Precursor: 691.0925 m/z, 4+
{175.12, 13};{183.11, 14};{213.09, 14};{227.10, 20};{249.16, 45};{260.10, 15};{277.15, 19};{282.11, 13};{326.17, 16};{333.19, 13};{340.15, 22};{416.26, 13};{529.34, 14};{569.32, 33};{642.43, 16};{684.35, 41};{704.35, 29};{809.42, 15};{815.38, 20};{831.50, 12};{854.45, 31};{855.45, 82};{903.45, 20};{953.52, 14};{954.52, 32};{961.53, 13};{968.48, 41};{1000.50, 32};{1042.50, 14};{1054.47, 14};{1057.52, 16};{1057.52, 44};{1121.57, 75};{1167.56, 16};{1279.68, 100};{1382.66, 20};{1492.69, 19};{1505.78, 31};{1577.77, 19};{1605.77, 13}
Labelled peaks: 183.11 a(2) | 333.19 y(2) | 340.15 b(3) | 704.35 y(5) | 815.38 y(6)-NH3 | 903.45 y(7) | 1000.50 y(8) | 1057.52 y(9) | 1492.69 b(13) | 1577.77 a(14) | 1605.77 b(14)
Candidate: (pyro)-QVEVTVHKGDQC(cam)QLVGPAQSFHWK [probable]
PTMs: cyclisation to pyroglutamate on the N-terminus and carbamidomethylation on C12
Precursor mass error: -1.2 ppm
Backbone bonds with an ion: 8 of 23
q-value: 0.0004
Protein match: Plectin (LOC113834516, A0A8C2MMF7)
Position in protein: 962-985
Taxon: Cricetulus griseus
Measured neutral mass: 2760.341 Da
Residues whose order the peaks leave open: Q1-E3, V4-Q13, A18-Q19, S20-H22, W23-K24

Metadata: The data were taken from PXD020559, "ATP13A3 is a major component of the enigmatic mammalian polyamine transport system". This one is from Cricetulus griseus. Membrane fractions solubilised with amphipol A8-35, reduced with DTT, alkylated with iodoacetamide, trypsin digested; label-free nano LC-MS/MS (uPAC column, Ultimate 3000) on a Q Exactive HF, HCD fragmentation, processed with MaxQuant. The sample: strain: CHO cells; material: cells; extract: membrane fraction. The protease used was trypsin. The experiment used Q Exactive HF as its mass spectrometer. Note that fragments of known charge are reported as if singly charged.